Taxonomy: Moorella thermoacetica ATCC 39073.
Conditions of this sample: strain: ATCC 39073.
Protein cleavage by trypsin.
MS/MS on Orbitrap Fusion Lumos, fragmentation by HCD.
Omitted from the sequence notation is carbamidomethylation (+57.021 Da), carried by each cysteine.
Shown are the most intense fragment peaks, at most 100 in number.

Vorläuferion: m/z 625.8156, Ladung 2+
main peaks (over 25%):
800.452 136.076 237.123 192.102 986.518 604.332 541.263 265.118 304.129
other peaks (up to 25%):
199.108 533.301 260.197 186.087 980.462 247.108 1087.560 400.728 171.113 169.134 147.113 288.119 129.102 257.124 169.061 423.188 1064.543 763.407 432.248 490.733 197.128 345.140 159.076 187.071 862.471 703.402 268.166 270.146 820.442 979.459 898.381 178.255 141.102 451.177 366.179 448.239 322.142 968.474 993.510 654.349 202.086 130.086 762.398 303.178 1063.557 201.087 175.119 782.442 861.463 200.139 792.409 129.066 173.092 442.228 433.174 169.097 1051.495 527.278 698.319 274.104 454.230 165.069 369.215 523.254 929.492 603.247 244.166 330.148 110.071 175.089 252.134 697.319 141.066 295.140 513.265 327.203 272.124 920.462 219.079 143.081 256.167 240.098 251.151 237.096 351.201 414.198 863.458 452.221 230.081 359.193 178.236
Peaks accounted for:
  800.452 y8
  136.076 imm(Y)
  237.123 a2
  986.518 y10
  604.332 y6
  541.263 int(PVATGD)
  265.118 b2
  304.129 b3-H2O
  533.301 y5
  260.197 y2
  247.108 b2-H2O
  1087.560 y11
  400.728 y8++
  171.113 int(VA)
  169.134 int(PV-CO)
  147.113 y1
  288.119 int(TGE)
  129.102 y1-H2O
  169.061 int(GE-H2O)
  423.188 a4
  432.248 y4
  197.128 int(PV)
  345.140 int(ATGD)
  159.076 int(TG)
  187.071 int(GE)
  703.402 y7
  268.166 int(PVA)
  451.177 b4
  322.142 b3
  130.086 y1-NH3
  782.442 y8-H2O
  173.092 int(AT)
  433.174 b4-H2O
  274.104 int(TGD)
  369.215 int(PVAT)
  929.492 y9
  141.066 int(TG-H2O)
ID: YTGEPVATGDIK [0.99]
Formula: C55H87N13O20
Monoisotopic mass: 1249.6190 Da
Precursor mass error: -1.9 ppm
Explained intensity: 62%
Bonds covered: 10 of 11
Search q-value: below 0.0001
Protein: Nitroreductase (Moth_1212, Q2RJ63)
Position in protein: 17-28
Neutral mass: 1249.617 Da
Probable co-eluting peptide: GQAMVNSITAEK, charge 2, m/z 624.82; its peaks: b2 186.087, b3 257.124, y4 448.239, y7 762.398, y8 861.463